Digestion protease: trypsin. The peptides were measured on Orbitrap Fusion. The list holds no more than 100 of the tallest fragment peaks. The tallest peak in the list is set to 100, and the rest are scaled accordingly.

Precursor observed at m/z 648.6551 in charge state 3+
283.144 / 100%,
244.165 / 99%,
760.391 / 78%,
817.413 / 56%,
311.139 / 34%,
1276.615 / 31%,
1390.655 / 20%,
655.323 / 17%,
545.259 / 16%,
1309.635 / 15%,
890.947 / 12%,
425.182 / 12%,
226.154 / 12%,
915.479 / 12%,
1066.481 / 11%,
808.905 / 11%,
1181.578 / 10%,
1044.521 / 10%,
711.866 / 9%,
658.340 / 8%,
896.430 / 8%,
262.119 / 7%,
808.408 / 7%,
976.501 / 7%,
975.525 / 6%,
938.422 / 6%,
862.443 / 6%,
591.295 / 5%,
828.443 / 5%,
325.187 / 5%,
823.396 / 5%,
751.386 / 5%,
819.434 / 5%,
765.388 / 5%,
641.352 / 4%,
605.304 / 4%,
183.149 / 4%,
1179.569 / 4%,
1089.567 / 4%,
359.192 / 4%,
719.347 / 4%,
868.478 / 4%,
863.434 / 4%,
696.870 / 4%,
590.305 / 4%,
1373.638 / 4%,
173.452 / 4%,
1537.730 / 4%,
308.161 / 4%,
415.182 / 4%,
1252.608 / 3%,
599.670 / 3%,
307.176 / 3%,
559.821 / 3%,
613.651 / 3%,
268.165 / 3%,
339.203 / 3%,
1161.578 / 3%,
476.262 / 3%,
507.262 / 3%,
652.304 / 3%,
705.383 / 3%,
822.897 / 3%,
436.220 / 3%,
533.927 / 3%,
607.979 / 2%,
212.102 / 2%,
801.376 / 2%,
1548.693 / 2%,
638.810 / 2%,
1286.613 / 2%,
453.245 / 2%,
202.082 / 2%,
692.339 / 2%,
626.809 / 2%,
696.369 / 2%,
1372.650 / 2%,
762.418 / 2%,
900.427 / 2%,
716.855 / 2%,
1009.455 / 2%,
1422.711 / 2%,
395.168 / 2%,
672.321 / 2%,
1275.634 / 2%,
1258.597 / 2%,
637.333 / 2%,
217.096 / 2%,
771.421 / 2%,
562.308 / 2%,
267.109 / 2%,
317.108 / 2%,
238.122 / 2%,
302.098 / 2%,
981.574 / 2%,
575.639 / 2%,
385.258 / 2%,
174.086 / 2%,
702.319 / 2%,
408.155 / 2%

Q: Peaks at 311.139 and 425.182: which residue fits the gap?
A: The gap is 114.043, which matches asparagine (N), residue mass 114.043.

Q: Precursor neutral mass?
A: The calculation (m/z − 1.00728) × 3 returns 1942.943 Da.

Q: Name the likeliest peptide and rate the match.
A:
* YFNPIGAHESGLIGEDPK	99%

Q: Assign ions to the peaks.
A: y2 244.165; y3 359.192; y5 545.259; y6 658.340; y7 771.421; y8 828.443; y9 915.479; y10 1044.521; y11 1181.578; y11++ 591.295; y12 1252.608; y12++ 626.809; y13 1309.635; y13++ 655.323; y14 1422.711; y14++ 711.866; y15++ 760.391; y15+++ 507.262; y16++ 817.413; y17++ 890.947; b2 311.139; b3 425.182; b6 692.339; b8 900.427; b12 1286.613; y2-H2O 226.154; y15-H2O++ 751.386; y16-H2O++ 808.408; y16-NH3++ 808.905; b3-NH3 408.155; a2 283.144; int(NP) 212.102; int(FN) 262.119; int(HE) 267.109; int(PIG) 268.165; int(GED) 302.098; int(NPI) 325.187; int(PIGA) 339.203; int(GAHE) 395.168; int(IGED) 415.182; int(PIGAH) 476.262; int(PIGAHE) 605.304